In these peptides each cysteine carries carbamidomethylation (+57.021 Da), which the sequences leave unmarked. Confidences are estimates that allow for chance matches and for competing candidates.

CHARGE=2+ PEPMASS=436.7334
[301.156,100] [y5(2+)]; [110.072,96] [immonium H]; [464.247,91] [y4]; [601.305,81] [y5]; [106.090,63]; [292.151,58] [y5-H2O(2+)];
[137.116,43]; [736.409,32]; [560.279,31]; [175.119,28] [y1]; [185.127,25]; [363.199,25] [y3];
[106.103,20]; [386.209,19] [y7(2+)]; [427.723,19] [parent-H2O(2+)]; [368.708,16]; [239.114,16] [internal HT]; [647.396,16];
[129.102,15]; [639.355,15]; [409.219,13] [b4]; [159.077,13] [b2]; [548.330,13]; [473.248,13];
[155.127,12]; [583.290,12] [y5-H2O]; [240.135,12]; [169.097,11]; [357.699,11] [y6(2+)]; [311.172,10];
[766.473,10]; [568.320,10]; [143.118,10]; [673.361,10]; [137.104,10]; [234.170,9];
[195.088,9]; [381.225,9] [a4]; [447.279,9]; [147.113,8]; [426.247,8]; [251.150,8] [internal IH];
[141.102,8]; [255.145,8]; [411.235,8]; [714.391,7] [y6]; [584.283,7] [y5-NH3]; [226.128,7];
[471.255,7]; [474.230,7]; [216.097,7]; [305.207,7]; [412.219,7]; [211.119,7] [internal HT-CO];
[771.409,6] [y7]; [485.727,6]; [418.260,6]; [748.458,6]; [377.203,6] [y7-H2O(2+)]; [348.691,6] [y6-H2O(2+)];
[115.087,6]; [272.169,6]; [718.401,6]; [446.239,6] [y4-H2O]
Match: TGIHTSTR
Assignment confidence: near certain
Mods: none | Calculated mass: 871.4512 Da | Precursor error: +1.2 ppm | Matched intensity: 54% | From protein: U4/U6 small nuclear ribonucleoprotein Prp3 (PRPF3, O43395) | Location: 362-369 | Taxon: Homo sapiens

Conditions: organism=Homo sapiens. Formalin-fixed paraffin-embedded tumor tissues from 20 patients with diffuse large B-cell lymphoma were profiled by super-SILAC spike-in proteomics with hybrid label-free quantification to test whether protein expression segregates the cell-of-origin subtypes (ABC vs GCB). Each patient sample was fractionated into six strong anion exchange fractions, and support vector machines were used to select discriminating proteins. Recorded for this sample: material: formalin-fixed paraffin-embedded tumor tissue; clinical group: diffuse large B-cell lymphoma; mixed: patient tumor and super-SILAC cell line standard; extract: tryptic peptides, strong anion exchange fractionation. Proteolysis: trypsin. Fragmentation: HCD.